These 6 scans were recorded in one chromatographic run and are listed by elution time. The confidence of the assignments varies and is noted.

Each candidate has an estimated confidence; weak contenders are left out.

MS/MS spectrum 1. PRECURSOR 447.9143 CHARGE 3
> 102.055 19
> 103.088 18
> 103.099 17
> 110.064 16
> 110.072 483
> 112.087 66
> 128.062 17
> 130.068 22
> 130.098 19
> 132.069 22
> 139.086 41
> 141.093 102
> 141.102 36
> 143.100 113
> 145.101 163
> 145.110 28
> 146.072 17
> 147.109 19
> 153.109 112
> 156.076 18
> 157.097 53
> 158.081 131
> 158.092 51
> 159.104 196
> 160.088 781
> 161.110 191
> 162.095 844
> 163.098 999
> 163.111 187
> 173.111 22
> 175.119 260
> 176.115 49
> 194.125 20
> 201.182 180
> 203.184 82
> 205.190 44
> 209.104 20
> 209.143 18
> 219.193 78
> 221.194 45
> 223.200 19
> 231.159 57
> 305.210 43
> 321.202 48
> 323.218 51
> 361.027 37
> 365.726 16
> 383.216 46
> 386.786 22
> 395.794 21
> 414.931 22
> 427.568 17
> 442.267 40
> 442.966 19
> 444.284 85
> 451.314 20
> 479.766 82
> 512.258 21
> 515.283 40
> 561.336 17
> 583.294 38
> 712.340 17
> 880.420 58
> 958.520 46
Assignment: [+304.2054]-RPAEAEAHR picked at isotope +1
Posterior probability: 0.90
Taxon: Homo sapiens; Measured neutral mass: 1340.721 Da (M+1 peak)
Fragment annotation: y1 (175.119), y3 (383.216), y4 (512.258), y5 (583.294), y6 (712.340), y8 (880.420), b1(2+) (231.159), b6 (958.520), b6(2+) (479.766), b7(2+) (515.283), y1-NH3 (158.092), imm E (102.055), imm H (110.072), imm R-NH3 (112.087), whole tag (305.210)

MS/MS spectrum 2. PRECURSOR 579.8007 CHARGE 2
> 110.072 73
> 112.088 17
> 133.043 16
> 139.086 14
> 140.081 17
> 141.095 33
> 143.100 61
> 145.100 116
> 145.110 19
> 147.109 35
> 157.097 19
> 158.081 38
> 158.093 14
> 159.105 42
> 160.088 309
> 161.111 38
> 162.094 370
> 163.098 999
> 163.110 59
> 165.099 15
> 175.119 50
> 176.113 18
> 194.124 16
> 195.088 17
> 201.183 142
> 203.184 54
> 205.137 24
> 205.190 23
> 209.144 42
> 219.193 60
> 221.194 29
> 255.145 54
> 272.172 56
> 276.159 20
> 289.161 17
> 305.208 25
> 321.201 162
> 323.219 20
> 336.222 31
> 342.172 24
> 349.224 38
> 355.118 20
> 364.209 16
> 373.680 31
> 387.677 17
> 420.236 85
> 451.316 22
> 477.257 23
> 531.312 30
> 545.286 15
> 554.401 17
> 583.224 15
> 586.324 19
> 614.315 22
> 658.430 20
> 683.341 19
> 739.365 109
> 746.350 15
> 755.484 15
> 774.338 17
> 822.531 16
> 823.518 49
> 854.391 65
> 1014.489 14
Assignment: [+304.2054]-N[+0.9840]GHC[+57.0215]IPR
Posterior probability: 0.80
Measured neutral mass: 1157.587 Da
Fragment annotation: y1 (175.119), y2 (272.172), y4 (545.286), y6 (739.365), b1 (420.236), b2 (477.257), b3 (614.315), b4 (774.338), b4(2+) (387.677), y1-NH3 (158.093), y2-NH3 (255.145), a3 (586.324), a4 (746.350), imm H (110.072), imm R-NH3 (112.088), imm C(cam) (133.043), whole tag (305.208)

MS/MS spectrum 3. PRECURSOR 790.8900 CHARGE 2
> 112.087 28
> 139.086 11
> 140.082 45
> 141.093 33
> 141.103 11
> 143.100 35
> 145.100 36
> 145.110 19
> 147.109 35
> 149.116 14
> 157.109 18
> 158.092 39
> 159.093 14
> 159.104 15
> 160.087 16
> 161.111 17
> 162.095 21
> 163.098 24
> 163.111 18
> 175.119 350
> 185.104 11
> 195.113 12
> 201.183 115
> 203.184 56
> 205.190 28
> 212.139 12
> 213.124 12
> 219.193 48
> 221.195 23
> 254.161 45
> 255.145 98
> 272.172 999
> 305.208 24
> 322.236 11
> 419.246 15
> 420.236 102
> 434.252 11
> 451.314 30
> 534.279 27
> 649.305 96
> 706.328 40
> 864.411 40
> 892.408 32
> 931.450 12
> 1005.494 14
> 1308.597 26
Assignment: [+304.2054]-DNDGWLTSDPR picked at isotope +1
Posterior probability: 0.99
Taxon: Homo sapiens; Measured neutral mass: 1579.765 Da (M+1 peak)
Fragment annotation: y1 (175.119), y2 (272.172), y8 (931.450), b1 (420.236), b2 (534.279), b3 (649.305), b4 (706.328), b5 (892.408), b6 (1005.494), b9 (1308.597), y1-H2O (157.109), y1-NH3 (158.092), y2-H2O (254.161), y2-NH3 (255.145), a5 (864.411), imm R-NH3 (112.087), imm W (159.093)

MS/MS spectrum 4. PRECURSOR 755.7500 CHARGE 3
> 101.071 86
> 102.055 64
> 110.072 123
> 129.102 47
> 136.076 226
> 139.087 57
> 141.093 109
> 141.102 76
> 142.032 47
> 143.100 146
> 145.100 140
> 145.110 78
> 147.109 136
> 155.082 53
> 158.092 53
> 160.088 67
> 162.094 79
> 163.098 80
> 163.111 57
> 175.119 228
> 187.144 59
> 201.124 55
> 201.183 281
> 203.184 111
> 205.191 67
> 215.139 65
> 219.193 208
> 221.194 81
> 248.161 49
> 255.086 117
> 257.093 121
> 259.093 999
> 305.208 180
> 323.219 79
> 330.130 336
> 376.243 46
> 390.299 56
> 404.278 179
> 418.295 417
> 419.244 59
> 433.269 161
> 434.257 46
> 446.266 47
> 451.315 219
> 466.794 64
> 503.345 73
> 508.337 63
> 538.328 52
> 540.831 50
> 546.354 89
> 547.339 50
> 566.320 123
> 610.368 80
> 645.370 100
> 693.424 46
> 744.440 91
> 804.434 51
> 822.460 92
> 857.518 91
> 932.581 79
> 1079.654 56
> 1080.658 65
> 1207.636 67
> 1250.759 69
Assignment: [+304.2054]-VVGSSGTQ[+0.9840]EASVLVTIQQR picked at isotope +1
Posterior probability: 0.55
Alternative assignments: [+304.2054]-VVGSSGTQEASVLVTIQQR picked at isotope +2 - 0.15
Measured neutral mass: 2264.228 Da (M+1 peak)
Fragment annotation under the best match: y1 (175.119), y5 (645.370), y6 (744.440), y7 (857.518), b1 (404.278), b2 (503.345), y1-NH3 (158.092), imm Q (101.071), imm E (102.055)

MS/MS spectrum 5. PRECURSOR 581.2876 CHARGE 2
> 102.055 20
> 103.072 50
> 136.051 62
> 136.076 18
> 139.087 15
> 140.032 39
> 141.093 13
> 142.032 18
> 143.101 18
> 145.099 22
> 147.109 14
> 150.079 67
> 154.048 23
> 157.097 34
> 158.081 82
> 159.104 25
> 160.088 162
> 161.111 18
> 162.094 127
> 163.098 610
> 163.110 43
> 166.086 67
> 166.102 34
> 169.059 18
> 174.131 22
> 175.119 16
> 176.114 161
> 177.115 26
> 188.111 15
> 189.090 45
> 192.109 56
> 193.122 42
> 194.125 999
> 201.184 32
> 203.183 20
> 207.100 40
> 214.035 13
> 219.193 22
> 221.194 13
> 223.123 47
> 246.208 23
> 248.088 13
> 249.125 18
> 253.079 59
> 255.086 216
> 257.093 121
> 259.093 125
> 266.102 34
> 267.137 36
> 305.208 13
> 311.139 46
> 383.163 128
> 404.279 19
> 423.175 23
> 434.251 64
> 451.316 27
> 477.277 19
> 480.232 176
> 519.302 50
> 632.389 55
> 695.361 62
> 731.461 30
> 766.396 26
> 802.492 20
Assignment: [+304.2054]-EFNAETF
Posterior probability: 0.60
Measured neutral mass: 1160.561 Da
Fragment annotation: y1 (166.086), y2 (267.137), b1 (434.251), b3 (695.361), b4 (766.396), y2-H2O (249.125), imm E (102.055), whole tag (305.208)

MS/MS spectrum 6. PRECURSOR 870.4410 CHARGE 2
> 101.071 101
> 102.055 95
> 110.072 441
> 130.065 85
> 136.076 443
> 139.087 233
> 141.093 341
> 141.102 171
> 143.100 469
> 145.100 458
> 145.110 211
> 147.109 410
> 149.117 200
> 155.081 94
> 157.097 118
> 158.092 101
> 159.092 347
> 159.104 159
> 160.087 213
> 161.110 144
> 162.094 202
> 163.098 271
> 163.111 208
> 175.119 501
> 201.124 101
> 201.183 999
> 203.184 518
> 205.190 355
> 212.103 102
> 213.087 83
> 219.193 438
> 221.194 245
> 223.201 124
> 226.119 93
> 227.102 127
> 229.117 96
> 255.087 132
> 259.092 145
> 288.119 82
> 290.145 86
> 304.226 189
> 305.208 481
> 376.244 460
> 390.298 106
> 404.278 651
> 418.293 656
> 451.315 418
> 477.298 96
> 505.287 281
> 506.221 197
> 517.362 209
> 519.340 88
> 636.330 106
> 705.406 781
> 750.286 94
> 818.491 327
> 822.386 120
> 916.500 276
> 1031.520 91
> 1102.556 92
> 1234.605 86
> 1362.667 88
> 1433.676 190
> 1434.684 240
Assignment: [+304.2054]-AEMADQAAAWLTR picked at isotope +2
Posterior probability: 0.90
Taxon: Homo sapiens; Measured neutral mass: 1738.867 Da (M+2 peak)
Fragment annotation: y1 (175.119), y8 (916.500), y9 (1031.520), y10 (1102.556), y12 (1362.667), b1 (376.244), b2 (505.287), b3 (636.330), b5 (822.386), y1-NH3 (158.092), a2 (477.298), imm Q (101.071), imm E (102.055), imm W (159.092), whole tag (305.208)

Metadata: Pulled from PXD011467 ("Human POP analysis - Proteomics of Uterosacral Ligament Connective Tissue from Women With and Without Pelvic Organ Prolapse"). The sample under study is from Homo sapiens. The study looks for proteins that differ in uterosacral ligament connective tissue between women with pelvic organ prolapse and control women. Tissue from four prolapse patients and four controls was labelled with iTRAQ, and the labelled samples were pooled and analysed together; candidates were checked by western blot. Sample conditions: material: uterosacral ligament connective tissue. The proteins were cleaved with trypsin. Instrument of acquisition: Q Exactive.